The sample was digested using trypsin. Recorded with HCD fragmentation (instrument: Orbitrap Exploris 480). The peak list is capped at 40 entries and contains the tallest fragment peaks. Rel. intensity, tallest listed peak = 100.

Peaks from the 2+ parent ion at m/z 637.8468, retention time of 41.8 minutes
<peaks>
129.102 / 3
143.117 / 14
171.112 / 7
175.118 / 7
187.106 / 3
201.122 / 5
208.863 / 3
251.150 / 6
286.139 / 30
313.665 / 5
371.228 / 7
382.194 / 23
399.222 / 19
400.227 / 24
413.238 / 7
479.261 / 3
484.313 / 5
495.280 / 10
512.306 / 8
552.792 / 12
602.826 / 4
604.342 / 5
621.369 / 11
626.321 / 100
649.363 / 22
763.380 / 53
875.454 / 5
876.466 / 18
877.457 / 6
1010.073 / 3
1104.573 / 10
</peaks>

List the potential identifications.
AVDLLHPEPQR
Probability: 99%

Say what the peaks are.
175.118 = y1 +R, 400.227 = y3 +PQ, 626.321 = y5 +PE, 313.665 = y5^2, 763.380 = y6 +H, 382.194 = y6^2, 876.466 = y7 +L, 495.280 = y8^2 +L, 1104.573 = y9 +D, 552.792 = y9^2, 171.112 = b2 +AV, 286.139 = b3 +D, 399.222 = b4 +L, 512.306 = b5 +L, 649.363 = b6 +H, 875.454 = b8 +PE, 143.117 = a2, 371.228 = a4, 484.313 = a5, 621.369 = a6, 251.150 = internal-LH, 479.261 = internal-DLLH

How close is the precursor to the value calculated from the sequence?
A theoretical m/z of 637.8462 puts the error at +0.9 ppm.

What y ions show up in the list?
y1, y3, y5, y6, y7, y8 and y9.